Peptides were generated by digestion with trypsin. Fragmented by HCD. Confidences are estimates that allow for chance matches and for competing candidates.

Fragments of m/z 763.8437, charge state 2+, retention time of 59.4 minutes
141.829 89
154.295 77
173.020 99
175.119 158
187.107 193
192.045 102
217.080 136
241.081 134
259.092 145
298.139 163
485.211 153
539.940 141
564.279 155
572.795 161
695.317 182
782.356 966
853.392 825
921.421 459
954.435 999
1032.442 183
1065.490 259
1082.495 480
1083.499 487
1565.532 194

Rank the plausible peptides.
VSEEQTASMGC[Carbamidomethyl]SIK
Match confidence: confident
Could also be: n/a

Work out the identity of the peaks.
mz,ion
564.279,y5
695.317,y6
782.356,y7
853.392,y8
954.435,y9
1082.495,y10
187.107,b2
298.139,b3-18
217.080,int(SE)
241.081,int(EE-18)
259.092,int(EE)
1083.499,y10 M+1

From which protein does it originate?
Thioredoxin family protein (B9G79_05495, A0A1Z3N6F7, Bdellovibrio bacteriovorus), residues 168 to 181 (shared; other genes: 2).

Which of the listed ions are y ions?
y5, y6, y7, y8, y9 and y10.